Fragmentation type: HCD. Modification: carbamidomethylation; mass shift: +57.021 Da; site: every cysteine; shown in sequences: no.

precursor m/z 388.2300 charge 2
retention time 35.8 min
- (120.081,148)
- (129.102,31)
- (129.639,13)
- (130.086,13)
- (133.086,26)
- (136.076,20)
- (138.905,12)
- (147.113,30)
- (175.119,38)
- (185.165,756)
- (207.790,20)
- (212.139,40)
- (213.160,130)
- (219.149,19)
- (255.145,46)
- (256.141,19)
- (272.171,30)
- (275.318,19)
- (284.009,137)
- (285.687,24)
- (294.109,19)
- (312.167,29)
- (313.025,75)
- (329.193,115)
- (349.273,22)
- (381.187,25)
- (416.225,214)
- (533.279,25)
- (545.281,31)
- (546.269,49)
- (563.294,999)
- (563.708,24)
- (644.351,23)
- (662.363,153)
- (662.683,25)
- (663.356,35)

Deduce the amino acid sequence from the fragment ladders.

Precursor (2+) at m/z 388.2300: neutral mass 774.445 Da.

In the y series, reading runs from the C-terminus and begins at water plus a proton (19.018):
y1 175.119: +156.101 = R
y2 272.171: +97.052 = P
y3 329.193: +57.022 = G
y4 416.225: +87.032 = S
y5 563.294: +147.069 = F
y6 662.363: +99.069 = V
Difference between MH+ and the last y ion: 113.09 = L/I

The matched peptide reads IVFSGPR and has a calculated mass of 774.439 Da. Telling L from I takes more than these masses.

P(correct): 90%
Ion assignments: 175.119 = y1+, 272.171 = y2+, 329.193 = y3+, 416.225 = y4+, 563.294 = y5+, 662.363 = y6+, 213.160 = b2+, 255.145 = y2-NH3+, 312.167 = y3-NH3+, 545.281 = y5-H2O+, 546.269 = y5-NH3+, 644.351 = y6-H2O+, 185.165 = a2+, 120.081 = Imm-F